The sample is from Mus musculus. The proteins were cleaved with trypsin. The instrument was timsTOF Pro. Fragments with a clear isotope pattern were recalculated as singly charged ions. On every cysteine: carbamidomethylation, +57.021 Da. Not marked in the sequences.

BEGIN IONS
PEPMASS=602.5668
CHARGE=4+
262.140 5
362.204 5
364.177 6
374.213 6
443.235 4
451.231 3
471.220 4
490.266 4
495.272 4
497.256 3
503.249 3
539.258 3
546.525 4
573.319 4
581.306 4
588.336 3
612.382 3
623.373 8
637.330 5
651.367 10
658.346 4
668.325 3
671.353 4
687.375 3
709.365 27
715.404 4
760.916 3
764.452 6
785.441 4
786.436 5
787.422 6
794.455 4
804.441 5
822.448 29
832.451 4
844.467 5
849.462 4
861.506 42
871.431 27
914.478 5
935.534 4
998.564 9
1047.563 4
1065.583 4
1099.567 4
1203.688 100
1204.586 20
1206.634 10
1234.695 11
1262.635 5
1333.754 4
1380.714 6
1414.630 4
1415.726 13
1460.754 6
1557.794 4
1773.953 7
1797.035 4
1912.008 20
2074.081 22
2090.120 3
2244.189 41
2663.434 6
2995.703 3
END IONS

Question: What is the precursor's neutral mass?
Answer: (m/z − 1.00728) × 4 = 2406.238 Da.

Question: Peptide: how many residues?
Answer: 19 residues.

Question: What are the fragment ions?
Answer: 262.140 is y2, 651.367 is y5, 764.452 is y6, 861.506 is y7, 998.564 is y8, 573.319 is y9^2, 1460.754 is y11, 787.422 is y12^2, 1773.953 is y14, 2074.081 is y16, 2244.189 is y18, 374.213 is y6-NH3^2, 495.272 is int FHPL, 715.404 is int PLYLLD

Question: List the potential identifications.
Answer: YGLYHSLLEWFHPLYLLDK
Confidence: 0.99

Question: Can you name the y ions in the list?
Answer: y2, y5, y6, y7, y8, y9, y11, y12, y14, y16 and y18.

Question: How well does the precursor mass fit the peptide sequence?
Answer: The m/z should be 602.5676 in theory, so the error is -1.3 ppm.

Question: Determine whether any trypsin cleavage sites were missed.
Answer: Zero.

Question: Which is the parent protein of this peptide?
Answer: Tissue alpha-L-fucosidase (Fuca1, Q99LJ1), residues 165 to 183.